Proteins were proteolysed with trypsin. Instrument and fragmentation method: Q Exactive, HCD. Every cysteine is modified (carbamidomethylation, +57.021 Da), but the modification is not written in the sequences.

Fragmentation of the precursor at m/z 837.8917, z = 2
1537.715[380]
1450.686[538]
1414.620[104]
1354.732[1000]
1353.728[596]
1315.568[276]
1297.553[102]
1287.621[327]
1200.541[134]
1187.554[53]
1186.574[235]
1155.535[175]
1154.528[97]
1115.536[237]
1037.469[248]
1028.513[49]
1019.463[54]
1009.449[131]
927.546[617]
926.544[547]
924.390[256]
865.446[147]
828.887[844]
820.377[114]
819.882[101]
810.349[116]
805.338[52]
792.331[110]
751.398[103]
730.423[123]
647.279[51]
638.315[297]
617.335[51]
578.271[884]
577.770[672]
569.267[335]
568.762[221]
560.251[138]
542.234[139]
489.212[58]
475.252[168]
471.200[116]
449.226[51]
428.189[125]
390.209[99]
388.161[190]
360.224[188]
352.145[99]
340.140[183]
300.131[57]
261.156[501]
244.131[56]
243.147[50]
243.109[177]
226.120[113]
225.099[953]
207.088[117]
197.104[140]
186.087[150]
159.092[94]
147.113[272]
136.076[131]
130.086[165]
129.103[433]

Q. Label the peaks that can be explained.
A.
| m/z | ion |
|---|---|
| 225.099 | b(2) |
| 828.887 | prec-H2O(2+) |
| 1450.686 | y(12) |
| 261.156 | y(2) |
| 129.103 | y(1)-H2O |
| 1537.715 | y(13) |
| 1287.621 | y(11) |
| 638.315 | y(5) |
| 1315.568 | b(11) |
| 147.113 | y(1) |
| 924.390 | b(8) |
| 1037.469 | b(9) |
| 1115.536 | y(9) |
| 1186.574 | y(10) |
| 388.161 | b(3) |
| 360.224 | y(3) |
| 475.252 | y(4) |
| 130.086 | y(1)-NH3 |
| 865.446 | y(7) |
| 197.104 | a(2) |
| 542.234 | b(5)-H2O |
| 560.251 | b(5) |
| 1200.541 | b(10) |
| 136.076 | imm Y |
| 207.088 | b(2)-H2O |
| 471.200 | b(4)-H2O |
| 810.349 | b(7) |
| 792.331 | b(7)-H2O |
| 1414.620 | b(12) |
| 751.398 | y(6) |
| 1297.553 | b(11)-H2O |
| 489.212 | b(4) |
| 244.131 | y(2)-NH3 |
| 1019.463 | b(9)-H2O |
| 647.279 | b(6) |
| 243.147 | y(2)-H2O |
| 1028.513 | y(8) |

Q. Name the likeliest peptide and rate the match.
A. HSYTASYNIYDVNK
Posterior probability: 99%

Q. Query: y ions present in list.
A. y1, y2, y3, y4, y5, y6, y7, y8, y9, y10, y11, y12 and y13.